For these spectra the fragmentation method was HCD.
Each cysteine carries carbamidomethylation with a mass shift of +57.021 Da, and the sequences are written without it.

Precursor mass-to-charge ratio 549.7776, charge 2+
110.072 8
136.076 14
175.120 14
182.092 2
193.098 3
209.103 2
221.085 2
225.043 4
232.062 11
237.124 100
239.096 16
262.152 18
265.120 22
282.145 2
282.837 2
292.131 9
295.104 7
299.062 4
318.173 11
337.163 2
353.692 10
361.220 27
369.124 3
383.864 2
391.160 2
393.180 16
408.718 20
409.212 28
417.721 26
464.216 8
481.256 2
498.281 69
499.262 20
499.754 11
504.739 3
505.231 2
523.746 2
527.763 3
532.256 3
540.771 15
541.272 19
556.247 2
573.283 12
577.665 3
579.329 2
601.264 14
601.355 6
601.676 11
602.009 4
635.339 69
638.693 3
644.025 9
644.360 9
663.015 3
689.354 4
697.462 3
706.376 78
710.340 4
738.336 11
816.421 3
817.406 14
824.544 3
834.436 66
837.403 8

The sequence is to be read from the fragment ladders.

The precursor has m/z 549.7776 and charge 2+, which gives a neutral mass of 1097.541 Da.

From the C-terminus, the y series, with water plus one proton (19.018) as its origin:
y1 175.120: +156.102 = R
y2 262.152: +87.032 = S
y3 361.220: +99.068 = V
y4 498.281: +137.061 = H
y5 635.339: +137.058 = H
y6 706.376: +71.037 = A
y7 834.436: +128.060 = Q
How far from the last y ion to MH+? 264.11 = a mass that would fit T + Y

From a start of one proton (1.007), the b ions read from the N-terminal end:
b2 265.120: +264.113 = a mass that would fit T + Y
b3 393.180: +128.060 = Q
b4 464.216: +71.036 = A
b6 738.336: +274.120 = maybe H + H
b7 837.403: +99.067 = V
MH+ - H2O - last b ion: 243.13 = a mass that would fit D + K, or R + S

These singly charged ions give only part of the sequence: [gap 264.113]QAHHVSR.

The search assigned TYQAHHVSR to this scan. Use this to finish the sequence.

TY accounts for the 264.113 gap (calc. 264.111).
The whole peptide comes to 1097.537 Da, against 1097.541 measured.

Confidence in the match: 0.99
Peak assignments:
175.120  y1
262.152  y2
361.220  y3
498.281  y4
635.339  y5
318.173  y5(2+)
706.376  y6
353.692  y6(2+)
834.436  y7
417.721  y7(2+)
265.120  b2
393.180  b3
464.216  b4
738.336  b6
837.403  b7
481.256  y4-NH3
689.354  y6-NH3
816.421  y7-H2O
817.406  y7-NH3
408.718  y7-H2O(2+)
409.212  y7-NH3(2+)
237.124  a2
710.340  a6
540.771  prec-H2O(2+)
209.103  int. AH
292.131  int. YQ
337.163  int. QAH
110.072  imm(H)
136.076  imm(Y)
541.272  prec-H2O(2+) iso1